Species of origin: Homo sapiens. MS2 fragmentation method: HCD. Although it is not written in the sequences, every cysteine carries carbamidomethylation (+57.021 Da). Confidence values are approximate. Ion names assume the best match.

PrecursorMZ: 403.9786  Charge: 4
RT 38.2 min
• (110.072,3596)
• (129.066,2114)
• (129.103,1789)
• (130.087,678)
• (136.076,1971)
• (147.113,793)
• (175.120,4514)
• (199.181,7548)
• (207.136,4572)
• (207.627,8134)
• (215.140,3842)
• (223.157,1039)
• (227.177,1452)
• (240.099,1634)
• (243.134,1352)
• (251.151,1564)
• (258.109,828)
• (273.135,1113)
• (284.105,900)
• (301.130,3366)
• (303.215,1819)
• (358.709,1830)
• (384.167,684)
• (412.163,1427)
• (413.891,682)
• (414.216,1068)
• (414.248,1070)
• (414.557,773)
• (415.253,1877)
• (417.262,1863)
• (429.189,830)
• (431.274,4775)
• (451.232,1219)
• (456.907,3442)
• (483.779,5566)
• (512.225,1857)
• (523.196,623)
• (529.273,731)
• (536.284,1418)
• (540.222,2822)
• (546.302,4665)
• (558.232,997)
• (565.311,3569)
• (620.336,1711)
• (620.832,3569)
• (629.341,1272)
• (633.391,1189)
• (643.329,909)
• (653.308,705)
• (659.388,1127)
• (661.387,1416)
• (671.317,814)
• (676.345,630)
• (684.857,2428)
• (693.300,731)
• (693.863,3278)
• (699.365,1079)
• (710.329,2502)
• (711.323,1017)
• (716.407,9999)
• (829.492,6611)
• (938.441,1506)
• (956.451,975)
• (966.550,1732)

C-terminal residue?
R, that is, arginine.

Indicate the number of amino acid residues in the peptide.
13 residues in total.

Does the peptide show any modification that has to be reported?
None.

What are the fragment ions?
175.120 [y1 +R], 303.215 [y2 +K], 431.274 [y3 +Q], 546.302 [y4 +D], 659.388 [y5 +L], 716.407 [y6 +G], 358.709 [y6^2+], 829.492 [y7 +L], 415.253 [y7^2+], 966.550 [y8 +H], 483.779 [y8^2+], 565.311 [y9^2+ +Y], 629.341 [y10^2+ +Q], 693.863 [y11^2+ +E], 227.177 [b2 +LL], 414.248 [y3-NH3], 207.627 [y3-NH3^2+], 529.273 [y4-NH3], 620.336 [y10-H2O^2+], 620.832 [y10-NH3^2+], 684.857 [y11-H2O^2+], 199.181 [a2], 215.140 [internal-LE-CO], 223.157 [internal-HL-CO], 240.099 [internal-EQ-H2O], 243.134 [internal-LE], 251.151 [internal-HL], 258.109 [internal-EQ], 273.135 [internal-YH-CO], 301.130 [internal-YH], 414.216 [internal-YHL], 429.189 [internal-QYH], 558.232 [internal-EQYH], 110.072 [Imm-H], 136.076 [Imm-Y]

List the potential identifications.
LLEQYHLGLDQKR, probability 99%

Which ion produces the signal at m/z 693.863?
m/z 693.863 = y11^2+; the last 11 residues (EQYHLGLDQKR), charge 2+.

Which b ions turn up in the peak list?
b2.